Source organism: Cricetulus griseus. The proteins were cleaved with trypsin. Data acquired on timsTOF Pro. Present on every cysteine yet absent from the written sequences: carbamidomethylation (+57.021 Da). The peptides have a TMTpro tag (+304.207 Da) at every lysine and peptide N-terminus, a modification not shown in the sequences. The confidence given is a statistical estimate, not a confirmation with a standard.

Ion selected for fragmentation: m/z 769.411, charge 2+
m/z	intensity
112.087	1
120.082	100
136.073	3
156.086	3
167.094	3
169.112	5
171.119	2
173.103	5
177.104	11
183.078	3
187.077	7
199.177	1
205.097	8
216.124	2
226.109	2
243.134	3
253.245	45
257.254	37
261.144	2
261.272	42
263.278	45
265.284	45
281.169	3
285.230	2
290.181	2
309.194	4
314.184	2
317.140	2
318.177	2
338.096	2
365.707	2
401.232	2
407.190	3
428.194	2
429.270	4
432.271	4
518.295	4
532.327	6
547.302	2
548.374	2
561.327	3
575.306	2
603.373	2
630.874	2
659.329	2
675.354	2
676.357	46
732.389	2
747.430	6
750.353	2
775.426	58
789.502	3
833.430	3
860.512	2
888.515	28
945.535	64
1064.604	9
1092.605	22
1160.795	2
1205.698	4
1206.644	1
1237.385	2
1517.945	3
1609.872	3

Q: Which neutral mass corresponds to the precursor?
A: It is 1536.807 Da, since (m/z − 1.00728) × 2 gives that value.

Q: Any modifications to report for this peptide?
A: Modifications to report: none.

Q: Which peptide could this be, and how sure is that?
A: QQDVLGFLEAN
Estimated confidence: secure, 98%

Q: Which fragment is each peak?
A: 120.082 = Imm-F, 177.104 = internal GF-CO, 205.097 = internal GF, 243.134 = internal LE, 561.327 = b2, 659.329 = b3-NH3, 676.357 = b3, 747.430 = a4, 775.426 = b4, 888.515 = b5, 945.535 = b6, 1064.604 = a7, 1092.605 = b7, 1205.698 = b8

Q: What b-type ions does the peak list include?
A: b2, b3, b4, b5, b6, b7 and b8.